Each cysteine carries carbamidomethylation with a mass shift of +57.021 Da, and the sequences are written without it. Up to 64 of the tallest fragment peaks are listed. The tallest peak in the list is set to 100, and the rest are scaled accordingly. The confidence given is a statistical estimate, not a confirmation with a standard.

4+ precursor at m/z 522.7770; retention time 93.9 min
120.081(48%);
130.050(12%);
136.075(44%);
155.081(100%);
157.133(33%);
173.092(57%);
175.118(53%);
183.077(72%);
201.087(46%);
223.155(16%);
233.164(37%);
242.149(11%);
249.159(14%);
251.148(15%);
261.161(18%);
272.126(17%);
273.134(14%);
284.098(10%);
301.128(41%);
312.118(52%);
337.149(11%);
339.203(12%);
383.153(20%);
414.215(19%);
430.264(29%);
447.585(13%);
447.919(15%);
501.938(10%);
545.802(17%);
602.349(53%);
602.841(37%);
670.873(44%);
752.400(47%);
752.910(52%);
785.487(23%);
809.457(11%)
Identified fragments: 120.08 [F immonium] | 136.08 [Y immonium] | 173.09 [a2] | 175.12 [y1] | 183.08 [b2-H2O] | 201.09 [b2] | 223.16 [int HL-CO] | 233.16 [int LF-CO] | 242.15 [int LQ] | 251.15 [int HL] | 261.16 [int LF] | 272.13 [int AEA] | 273.13 [int YH-CO] | 301.13 [int YH] | 312.12 [b3-H2O] | 383.15 [b4-H2O] | 414.22 [int IYH] | 447.59 [y10^3] | 447.92 [y10^3+i] | 501.94 [y11^3] | 545.80 [y8^2] | 602.35 [y9^2] | 670.87 [y10^2] | 752.40 [y11^2]
ID: EAEAAIYHLQLFEELRR (confidence 90%)
Theoretical neutral mass: 2087.0800 Da; Error: -0.5 ppm; Backbone bonds with an ion: 6 of 16; Residues whose order the peaks leave open: E1-A2, E3-I6, Q10-R16

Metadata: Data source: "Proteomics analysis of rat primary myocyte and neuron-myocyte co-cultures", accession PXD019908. The sample is from Rattus norvegicus. Sample details: material: neonatal cardiomyocyte and sympathetic neuron co-culture cells; treatment: co-culture with sympathetic stellate neurons. The protein sample was treated with trypsin for digestion. Analysis was carried out on Q Exactive.